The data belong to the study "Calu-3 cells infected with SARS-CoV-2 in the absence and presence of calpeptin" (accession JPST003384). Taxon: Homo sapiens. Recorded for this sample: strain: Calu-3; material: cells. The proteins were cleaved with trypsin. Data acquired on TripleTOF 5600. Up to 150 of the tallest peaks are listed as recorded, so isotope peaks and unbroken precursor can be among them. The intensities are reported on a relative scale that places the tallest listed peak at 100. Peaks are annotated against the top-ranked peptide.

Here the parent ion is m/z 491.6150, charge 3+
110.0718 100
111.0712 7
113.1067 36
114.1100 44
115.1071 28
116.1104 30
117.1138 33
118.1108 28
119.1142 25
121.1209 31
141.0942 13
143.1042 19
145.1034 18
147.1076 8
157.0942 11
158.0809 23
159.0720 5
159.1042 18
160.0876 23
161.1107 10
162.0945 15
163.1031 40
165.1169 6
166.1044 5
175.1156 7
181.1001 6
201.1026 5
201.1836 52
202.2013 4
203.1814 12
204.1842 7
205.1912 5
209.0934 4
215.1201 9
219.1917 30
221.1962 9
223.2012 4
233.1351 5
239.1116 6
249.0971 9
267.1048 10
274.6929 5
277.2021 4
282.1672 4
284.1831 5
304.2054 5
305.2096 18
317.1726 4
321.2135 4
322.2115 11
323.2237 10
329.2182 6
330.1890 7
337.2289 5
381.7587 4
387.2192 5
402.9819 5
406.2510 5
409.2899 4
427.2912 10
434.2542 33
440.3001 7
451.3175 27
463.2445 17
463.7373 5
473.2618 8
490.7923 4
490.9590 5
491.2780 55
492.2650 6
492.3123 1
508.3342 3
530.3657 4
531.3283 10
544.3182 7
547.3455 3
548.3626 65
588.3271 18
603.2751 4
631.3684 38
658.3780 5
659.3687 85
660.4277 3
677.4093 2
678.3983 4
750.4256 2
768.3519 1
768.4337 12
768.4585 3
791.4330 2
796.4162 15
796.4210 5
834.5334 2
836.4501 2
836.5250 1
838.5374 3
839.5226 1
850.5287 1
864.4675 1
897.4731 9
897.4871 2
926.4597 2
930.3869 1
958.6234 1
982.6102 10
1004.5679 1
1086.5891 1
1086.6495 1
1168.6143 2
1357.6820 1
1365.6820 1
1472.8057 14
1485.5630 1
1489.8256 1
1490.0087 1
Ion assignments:
110.07: immonium H
113.11: reporter ion
114.11: reporter ion
115.11: reporter ion
116.11: reporter ion
117.11: reporter ion
118.11: reporter ion
119.11: reporter ion
121.12: reporter ion
274.69: y2(2+)
305.21: cleaved tag
434.25: b1
451.32: y1
463.24: b6(2+)
473.26: b2-H2O
548.36: y2
588.33: b3
631.37: a4
659.37: b4
677.41: y3
768.43: a5
796.42: b5
Top candidate: [iTRAQ8plex]-EGPAHEPK[iTRAQ8plex] (secure, 99%)
Modifications: an iTRAQ 8-plex tag on the N-terminus and an iTRAQ 8-plex tag on K8 | Mass error: -0.9 ppm | Matched intensity: 50% | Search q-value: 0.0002 | Protein: Double-stranded RNA-specific adenosine deaminase (ADAR, P55265) | Location: 638-645 | Residues the ladder does not order: G2-P3